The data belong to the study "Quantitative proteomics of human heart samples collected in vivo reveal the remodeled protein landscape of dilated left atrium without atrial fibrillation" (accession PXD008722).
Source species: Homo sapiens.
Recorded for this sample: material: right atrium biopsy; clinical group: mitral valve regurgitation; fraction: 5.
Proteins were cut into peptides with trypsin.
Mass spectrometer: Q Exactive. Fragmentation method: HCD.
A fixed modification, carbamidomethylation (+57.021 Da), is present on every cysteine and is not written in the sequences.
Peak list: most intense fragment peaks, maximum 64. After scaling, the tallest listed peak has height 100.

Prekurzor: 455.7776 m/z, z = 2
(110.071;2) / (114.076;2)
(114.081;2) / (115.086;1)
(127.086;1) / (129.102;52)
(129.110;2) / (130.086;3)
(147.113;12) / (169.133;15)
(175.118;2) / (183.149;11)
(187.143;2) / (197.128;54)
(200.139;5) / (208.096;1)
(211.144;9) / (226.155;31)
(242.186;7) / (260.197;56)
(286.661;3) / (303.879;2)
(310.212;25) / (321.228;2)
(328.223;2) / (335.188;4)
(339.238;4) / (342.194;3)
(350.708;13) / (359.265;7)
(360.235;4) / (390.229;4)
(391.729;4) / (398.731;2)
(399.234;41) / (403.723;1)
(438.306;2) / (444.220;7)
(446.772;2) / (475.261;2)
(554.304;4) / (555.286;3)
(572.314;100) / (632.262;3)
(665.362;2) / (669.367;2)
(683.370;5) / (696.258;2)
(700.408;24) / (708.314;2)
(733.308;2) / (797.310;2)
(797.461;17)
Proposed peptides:
* LPKPDRGK (almost certain, 99%)
Mods: none
Precursor mass error: +1.1 ppm
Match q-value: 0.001
Species: Homo sapiens
Stretches of unproven order: R6-G7
Annotated peaks:
(110.071;2) <?> / (114.076;2) <?>
(114.081;2) <?> / (115.086;1) <?>
(127.086;1) <?> / (129.102;52) <y1-H2O>
(129.110;2) <?> / (130.086;3) <y1-NH3>
(147.113;12) <y1> / (169.133;15) <?>
(175.118;2) <?> / (183.149;11) <a2>
(187.143;2) <?> / (197.128;54) <?>
(200.139;5) <?> / (208.096;1) <?>
(211.144;9) <b2> / (226.155;31) <int PK>
(242.186;7) <?> / (260.197;56) <?>
(286.661;3) <y5++> / (303.879;2) <?>
(310.212;25) <?> / (321.228;2) <b3-H2O>
(328.223;2) <?> / (335.188;4) <?>
(339.238;4) <b3> / (342.194;3) <y6-NH3++>
(350.708;13) <y6++> / (359.265;7) <?>
(360.235;4) <y3> / (390.229;4) <y7-H2O++>
(391.729;4) <?> / (398.731;2) <?>
(399.234;41) <y7++> / (403.723;1) <?>
(438.306;2) <?> / (444.220;7) <?>
(446.772;2) <parent-H2O++> / (475.261;2) <y4>
(554.304;4) <y5-H2O> / (555.286;3) <y5-NH3>
(572.314;100) <y5> / (632.262;3) <?>
(665.362;2) <?> / (669.367;2) <?>
(683.370;5) <?> / (696.258;2) <?>
(700.408;24) <y6> / (708.314;2) <?>
(733.308;2) <?> / (797.310;2) <?>
(797.461;17) <y7>